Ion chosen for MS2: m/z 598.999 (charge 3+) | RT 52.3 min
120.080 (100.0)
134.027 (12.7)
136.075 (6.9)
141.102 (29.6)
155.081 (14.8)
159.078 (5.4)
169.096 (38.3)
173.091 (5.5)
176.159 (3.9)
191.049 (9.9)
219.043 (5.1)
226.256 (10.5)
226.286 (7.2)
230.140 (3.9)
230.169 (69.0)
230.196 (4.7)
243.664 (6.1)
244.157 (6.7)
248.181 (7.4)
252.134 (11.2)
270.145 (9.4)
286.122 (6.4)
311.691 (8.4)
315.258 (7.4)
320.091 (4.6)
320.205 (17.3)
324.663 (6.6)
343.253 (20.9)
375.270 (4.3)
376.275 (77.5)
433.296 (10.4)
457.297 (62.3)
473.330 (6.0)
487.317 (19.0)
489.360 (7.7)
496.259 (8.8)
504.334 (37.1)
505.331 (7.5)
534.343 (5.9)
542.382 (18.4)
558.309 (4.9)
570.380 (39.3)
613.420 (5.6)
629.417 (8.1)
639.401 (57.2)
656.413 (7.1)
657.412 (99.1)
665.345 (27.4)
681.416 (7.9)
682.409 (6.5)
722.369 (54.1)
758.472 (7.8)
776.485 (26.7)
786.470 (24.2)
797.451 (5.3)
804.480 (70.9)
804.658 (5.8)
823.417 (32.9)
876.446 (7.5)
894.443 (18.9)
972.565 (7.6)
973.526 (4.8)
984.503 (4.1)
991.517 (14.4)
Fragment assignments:
376.28	y1+
665.35	y3+
722.37	y4+
823.42	y5+
496.26	y7++
343.25	b1+
457.30	b2+
570.38	b3+
657.41	b4+
804.48	b5+
972.57	b7+
324.66	y3-NH3++
876.45	y6-H2O+
639.40	b4-H2O+
786.47	b5-H2O+
315.26	a1+
542.38	a3+
629.42	a4+
776.49	a5+
141.10	internal PA-CO
155.08	internal AT-H2O
159.08	internal TG
169.10	internal PA
173.09	internal AT
252.13	internal PAT-H2O
270.15	internal PAT
120.08	immonium F
230.17	whole tag
Putative IDs: {"(+229.16)-LNISFPATGC(+57.02)Q(+0.98)K(+229.16)": 0.98}
Modifications: a TMT 6/10/11-plex tag on the N-terminus, carbamidomethylation on C10, deamidation on Q11 and a TMT 6/10/11-plex tag on K12
Molecular formula: C74[13C]8H133N17[15N]2O23S
Calculated monoisotopic mass: 1793.9752 Da
Share of listed intensity explained: 75%
Cleavages seen: 9 of 11
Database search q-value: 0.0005
Protein: Small ribosomal subunit protein eS6 (RPS6, P62753)
Residues the ladder does not order: P6-A7, C10-Q11

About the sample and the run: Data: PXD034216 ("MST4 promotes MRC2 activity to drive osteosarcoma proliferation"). organism=Homo sapiens. The sample: strain: SaOS-2; material: osteosarcoma cells; tmt mix: MST4 overexpression and empty vector control, three replicates each. The enzyme used for digestion was trypsin. Recorded with HCD fragmentation (instrument: Orbitrap Fusion).